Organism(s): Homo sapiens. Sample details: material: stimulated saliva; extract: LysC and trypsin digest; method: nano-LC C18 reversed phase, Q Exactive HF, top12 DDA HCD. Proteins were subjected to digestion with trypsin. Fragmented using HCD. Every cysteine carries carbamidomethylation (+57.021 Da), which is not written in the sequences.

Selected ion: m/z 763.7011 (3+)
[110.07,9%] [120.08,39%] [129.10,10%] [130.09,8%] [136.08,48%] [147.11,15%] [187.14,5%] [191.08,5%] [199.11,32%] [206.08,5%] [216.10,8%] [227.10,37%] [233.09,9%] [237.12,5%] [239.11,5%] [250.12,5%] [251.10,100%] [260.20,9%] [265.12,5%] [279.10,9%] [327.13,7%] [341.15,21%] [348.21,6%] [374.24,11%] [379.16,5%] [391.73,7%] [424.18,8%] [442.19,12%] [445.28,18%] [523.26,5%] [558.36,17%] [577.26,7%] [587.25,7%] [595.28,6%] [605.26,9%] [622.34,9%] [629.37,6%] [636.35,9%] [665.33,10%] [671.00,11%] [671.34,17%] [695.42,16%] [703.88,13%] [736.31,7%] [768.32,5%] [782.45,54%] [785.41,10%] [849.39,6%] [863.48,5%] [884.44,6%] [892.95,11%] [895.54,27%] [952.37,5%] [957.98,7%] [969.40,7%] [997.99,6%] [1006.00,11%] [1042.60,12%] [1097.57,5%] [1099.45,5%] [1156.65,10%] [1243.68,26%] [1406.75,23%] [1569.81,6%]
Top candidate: N(+0.98)YPENTYYSNFISHLANIK - 0.99
Modifications: deamidation on N1 | Formula: C105H149N25O33 | Calculated mass: 2288.0750 Da | Error: +2.8 ppm | Explained intensity: 83% | Bonds covered: 15 of 18 | Source protein: Carbonic anhydrase 6 (CA6, P23280) | Residues: 170-188 | Taxon: Homo sapiens
Fragment annotation:
110.07  imm H
120.08  imm F
129.10  y1-H2O
130.09  y1-NH3
136.08  imm Y
147.11  y1
199.11  internal PE-CO
216.10  internal NT
227.10  internal PE
237.12  internal TY-CO
251.10  a2
260.20  y2
265.12  internal TY
279.10  b2
327.13  internal YY
341.15  internal PEN
348.21  y6 2+
374.24  y3
379.16  internal NTY
391.73  y7 2+
442.19  internal PENT
445.28  y4
558.36  y5
605.26  internal PENTY
622.34  y11 2+
671.00  y17 3+
671.34  y17 3+ 13C
695.42  y6
703.88  y12 2+
768.32  internal PENTYY
782.45  y7
785.41  y13 2+
884.44  y15-NH3 2+
892.95  y15 2+
895.54  y8
1006.00  y17 2+
1042.60  y9
1156.65  y10
1243.68  y11
1406.75  y12
1569.81  y13